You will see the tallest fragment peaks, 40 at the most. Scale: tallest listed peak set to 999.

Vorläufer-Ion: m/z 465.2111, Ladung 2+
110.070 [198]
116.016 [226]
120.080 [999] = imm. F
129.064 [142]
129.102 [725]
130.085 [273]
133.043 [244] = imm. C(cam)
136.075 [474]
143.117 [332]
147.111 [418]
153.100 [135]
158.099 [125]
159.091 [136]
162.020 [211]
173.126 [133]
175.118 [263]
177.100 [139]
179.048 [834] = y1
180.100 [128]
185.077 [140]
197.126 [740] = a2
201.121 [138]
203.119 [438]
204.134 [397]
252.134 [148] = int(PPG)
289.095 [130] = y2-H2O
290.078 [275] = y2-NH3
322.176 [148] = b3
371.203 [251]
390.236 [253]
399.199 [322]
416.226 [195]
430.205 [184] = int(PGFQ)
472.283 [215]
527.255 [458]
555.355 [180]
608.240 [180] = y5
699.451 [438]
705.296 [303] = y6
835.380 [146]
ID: [Gln->pyro-Glu]-QLPPGFQC[Carbamidomethyl]
Confidence: 90%
Mods: cyclisation to pyroglutamate on the N-terminus and carbamidomethylation on C8
Molecular formula: C42H60N10O12S
Theoretical neutral mass: 928.4113 Da
Mass error: -3.9 ppm
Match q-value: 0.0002
Taxon: Arabidopsis thaliana
Observed mass: 928.408 Da

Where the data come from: Biological source: Arabidopsis thaliana. Percoll-gradient nuclei isolation from seedlings; nuclear proteins stacked in SDS-PAGE gel, in-gel trypsin digestion; nanoAcquity nanoLC coupled to Q Exactive Plus, data-dependent acquisition, label-free XIC quantification (Proline). Sample conditions: strain: Col-0; material: seedling nuclei; time: 15-day-old seedlings; medium: MS medium with 1% sucrose; extract: nuclear protein extract. Digestion: trypsin. Data acquired on Q Exactive Plus.